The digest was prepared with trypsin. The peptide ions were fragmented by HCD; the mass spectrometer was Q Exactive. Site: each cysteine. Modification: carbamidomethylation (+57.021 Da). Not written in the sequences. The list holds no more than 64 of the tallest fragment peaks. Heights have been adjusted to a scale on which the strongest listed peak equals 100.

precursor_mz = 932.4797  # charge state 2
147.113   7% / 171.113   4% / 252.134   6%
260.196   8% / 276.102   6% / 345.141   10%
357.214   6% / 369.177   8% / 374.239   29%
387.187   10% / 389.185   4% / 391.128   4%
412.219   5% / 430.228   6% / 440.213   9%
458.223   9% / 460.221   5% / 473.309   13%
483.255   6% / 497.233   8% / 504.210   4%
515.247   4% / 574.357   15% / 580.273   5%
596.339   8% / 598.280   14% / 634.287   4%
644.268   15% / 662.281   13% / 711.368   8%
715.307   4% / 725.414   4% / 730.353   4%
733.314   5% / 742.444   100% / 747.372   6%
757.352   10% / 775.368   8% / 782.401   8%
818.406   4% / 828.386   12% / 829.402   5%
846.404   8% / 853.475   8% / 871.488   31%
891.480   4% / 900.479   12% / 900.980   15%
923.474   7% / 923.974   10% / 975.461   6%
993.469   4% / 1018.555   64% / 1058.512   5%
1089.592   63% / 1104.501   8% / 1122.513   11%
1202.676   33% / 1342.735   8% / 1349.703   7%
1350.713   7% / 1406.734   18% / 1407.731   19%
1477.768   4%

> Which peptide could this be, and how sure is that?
{"LGTDAGM[Oxidation]LAFEPATVNIK": "near certain, 99%"}

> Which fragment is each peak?
y1	147.113
y2	260.196
y3	374.239
y4	473.309
y5	574.357
y7	742.444
y8	871.488
y9	1018.555
y10	1089.592
y11	1202.676
y12	1349.703
y13	1406.734
y14	1477.768
b2	171.113
b4	387.187
b5	458.223
b6	515.247
b7	662.281
b8	775.368
b9	846.404
b10	993.469
b11	1122.513
y3-17	357.214
y7-17	725.414
y8-18	853.475
y13-64	1342.735
b4-18	369.177
b5-18	440.213
b6-18	497.233
b7-64	598.280
b7-18	644.268
b8-64	711.368
b8-18	757.352
b9-64	782.401
b9-18	828.386
b10-18	975.461
b11-64	1058.512
b11-18	1104.501
a5	430.228
a7	634.287
a8	747.372
a9	818.406
parent-64^2	900.479
parent-18^2	923.474
parent-17^2	923.974
int(AGM[Oxidation])	276.102
int(GTDA)	345.141
int(AGM[Oxidation]L)	389.185
int(DAGM[Oxidation])	391.128
int(PATVN)	483.255
int(PATVNI)	596.339
parent-64^2 isotope	900.980
y12 isotope	1350.713
y13 isotope	1407.731

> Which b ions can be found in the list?
b2, b4, b5, b6, b7, b8, b9, b10 and b11.

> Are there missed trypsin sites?
None.